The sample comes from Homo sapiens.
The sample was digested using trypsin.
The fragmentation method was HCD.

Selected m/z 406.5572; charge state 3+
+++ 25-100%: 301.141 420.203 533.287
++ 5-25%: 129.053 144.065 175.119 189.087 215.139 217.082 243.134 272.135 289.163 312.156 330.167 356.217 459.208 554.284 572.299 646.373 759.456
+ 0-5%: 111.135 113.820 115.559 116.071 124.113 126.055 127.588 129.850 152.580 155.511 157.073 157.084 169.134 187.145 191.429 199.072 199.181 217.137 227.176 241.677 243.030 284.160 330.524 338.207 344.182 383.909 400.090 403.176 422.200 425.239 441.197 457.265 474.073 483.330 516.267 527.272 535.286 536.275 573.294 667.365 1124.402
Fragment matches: 175.119 y1 +R; 289.163 y2 +N; 420.203 y3 +M; 533.287 y4 +L; 646.373 y5 +L; 759.456 y6 +L; 217.082 b2 +DT; 330.167 b3 +L; 459.208 b4 +E; 572.299 b5 +L; 272.135 y2-NH3; 403.176 y3-NH3; 199.072 b2-H2O; 312.156 b3-H2O; 441.197 b4-H2O; 554.284 b5-H2O; 667.365 b6-H2O; 189.087 a2; 187.145 internal TL-CO; 199.181 internal LL-CO; 215.139 internal TL; 227.176 internal LL; 243.134 internal LE; 338.207 internal LEL-H2O; 344.182 internal TLE; 356.217 internal LEL; 457.265 internal TLEL
Likeliest peptide: DTLELLLMNR
Reliability: very strong, 99%
Alternative assignments: nothing close
Mods: none | Elemental formula: C52H92N14O17S | Intensity explained: 75% | Cleavages seen: 8 of 9 | Order not shown by the fragments: D1-T2